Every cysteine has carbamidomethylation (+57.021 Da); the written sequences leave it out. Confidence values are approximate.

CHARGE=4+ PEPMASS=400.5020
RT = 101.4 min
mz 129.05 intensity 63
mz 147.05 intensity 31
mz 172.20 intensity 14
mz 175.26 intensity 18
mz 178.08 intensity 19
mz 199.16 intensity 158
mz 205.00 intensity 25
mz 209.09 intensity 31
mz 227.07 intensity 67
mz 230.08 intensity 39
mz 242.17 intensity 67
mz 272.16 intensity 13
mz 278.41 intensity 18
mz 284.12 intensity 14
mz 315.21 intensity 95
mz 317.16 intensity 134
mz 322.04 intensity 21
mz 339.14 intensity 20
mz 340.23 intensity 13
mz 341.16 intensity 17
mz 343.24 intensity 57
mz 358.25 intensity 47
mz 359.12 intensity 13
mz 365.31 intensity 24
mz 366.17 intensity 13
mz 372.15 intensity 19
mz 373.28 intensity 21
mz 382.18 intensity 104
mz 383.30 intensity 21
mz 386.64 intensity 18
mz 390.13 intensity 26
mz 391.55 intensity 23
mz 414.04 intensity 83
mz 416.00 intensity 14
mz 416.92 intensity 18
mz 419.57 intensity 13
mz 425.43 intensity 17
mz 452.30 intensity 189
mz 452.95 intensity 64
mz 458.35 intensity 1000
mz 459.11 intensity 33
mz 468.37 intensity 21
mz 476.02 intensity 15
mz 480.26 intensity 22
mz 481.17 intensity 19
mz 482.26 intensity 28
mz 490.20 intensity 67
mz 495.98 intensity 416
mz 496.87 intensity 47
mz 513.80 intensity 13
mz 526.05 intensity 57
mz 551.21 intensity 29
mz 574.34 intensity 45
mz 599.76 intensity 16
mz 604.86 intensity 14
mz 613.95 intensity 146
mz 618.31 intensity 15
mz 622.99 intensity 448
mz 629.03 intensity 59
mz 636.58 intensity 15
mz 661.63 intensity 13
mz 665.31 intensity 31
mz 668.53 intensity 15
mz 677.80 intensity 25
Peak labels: 147.05 is y(1) +K, 343.24 is y(3) +PV, 414.04 is y(4) +A, 551.21 is y(5) +H, 482.26 is y(8)^2 +LWL, 574.34 is y(10)^2 +PS, 622.99 is y(11)^2 +P, 458.35 is y(12)^3 +K, 495.98 is y(13)^3 +L, 227.07 is b(2) +LL, 452.30 is b(4) +KP, 468.37 is b(8)^2, 629.03 is b(11)^2 +LHA, 129.05 is y(1)-18, 613.95 is y(11)-18^2, 209.09 is b(2)-18, 199.16 is a(2)
Best candidate: LLKPPSLWLHAPVK
Estimated confidence: confident
Alternative assignments: none close
Mods: none | Elemental formula: C79H127N19O16 | Precursor mass error: +5.0 ppm | Share of listed intensity explained: 67% | Cleavages seen: 10 of 13 | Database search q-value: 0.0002 | Source protein: Adhesion G protein-coupled receptor F1 (ADGRF1, A0A8C0SKA0) | Organism: Canis lupus | Neutral mass: 1597.979 Da

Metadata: The sample under study is from Canis lupus familiaris. Enzyme: trypsin. Measured on LTQ Orbitrap Elite. Fragment m/z values are accurate only to about 0.5.